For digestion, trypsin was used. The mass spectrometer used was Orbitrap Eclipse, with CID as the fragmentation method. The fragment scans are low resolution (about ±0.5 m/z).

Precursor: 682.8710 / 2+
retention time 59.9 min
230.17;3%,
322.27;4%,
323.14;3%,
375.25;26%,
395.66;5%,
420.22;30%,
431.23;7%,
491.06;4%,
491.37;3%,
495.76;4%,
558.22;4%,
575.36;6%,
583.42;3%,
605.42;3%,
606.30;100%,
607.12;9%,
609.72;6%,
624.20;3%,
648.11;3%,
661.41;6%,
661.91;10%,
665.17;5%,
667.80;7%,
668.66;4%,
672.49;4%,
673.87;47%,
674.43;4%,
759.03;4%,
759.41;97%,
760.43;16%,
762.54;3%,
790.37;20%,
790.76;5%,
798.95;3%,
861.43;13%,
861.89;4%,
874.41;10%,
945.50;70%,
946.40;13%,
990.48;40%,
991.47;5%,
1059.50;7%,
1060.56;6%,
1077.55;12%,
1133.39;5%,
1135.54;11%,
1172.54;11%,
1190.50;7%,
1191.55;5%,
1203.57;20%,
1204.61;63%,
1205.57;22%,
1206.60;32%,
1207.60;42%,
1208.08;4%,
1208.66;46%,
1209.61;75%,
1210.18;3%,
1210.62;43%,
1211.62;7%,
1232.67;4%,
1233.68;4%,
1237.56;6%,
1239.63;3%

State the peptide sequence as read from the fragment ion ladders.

The precursor has m/z 682.8710 and charge 2+, which gives a neutral mass of 1363.727 Da.

In the y series, reading runs from the C-terminus and begins at water plus a proton (19.018):
y? 375.25: +356.23 = an open gap
y? 575.36: +200.11 = a gap consistent with A + E, or L/I + S, or T + V
y? 759.41: +184.05 = a gap consistent with A + L/I, or P + S
y? 874.41: +115.00 = D
y? 945.50: +71.09 = A
MH+ minus the last y ion: 419.23 = D with the terminal +304.21

b series | from N-terminus | start H+ (1.007):
b1 420.22: +419.21 = D with the terminal +304.21
b2 491.37: +71.15 = A
b3 606.30: +114.93 = D
b5 790.37: +184.07 = a gap consistent with A + L/I, or P + S
b6 861.43: +71.06 = A
b7 990.48: +129.05 = E
b8 1077.55: +87.07 = S
b9 1190.50: +112.95 = L/I
What remains between the final b ion and the whole peptide (MH+, less water)? 156.22 = R

Putting the steps together: [TMTpro]-DAD[184.07]AESLR. This is not a full sequence. L stands for leucine or isoleucine, which have the same mass.

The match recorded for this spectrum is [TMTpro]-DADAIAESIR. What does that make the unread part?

184.07 = AI (calculated 184.121)
Calculated mass 1363.727 Da; observed 1363.727 Da.

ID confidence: secure, 99%
Annotated peaks: 375.25 (y3+) | 575.36 (y5+) | 759.41 (y7+) | 874.41 (y8+) | 945.50 (y9+) | 420.22 (b1+) | 491.37 (b2+) | 606.30 (b3+) | 790.37 (b5+) | 861.43 (b6+) | 990.48 (b7+) | 1077.55 (b8+) | 1190.50 (b9+) | 558.22 (y5-NH3+) | 1059.50 (b8-H2O+) | 1172.54 (b9-H2O+) | 673.87 (parent-H2O++) | 607.12 (b3+ isotope) | 760.43 (y7+ isotope) | 946.40 (y9+ isotope) | 991.47 (b7+ isotope) | 1191.55 (b9+ isotope)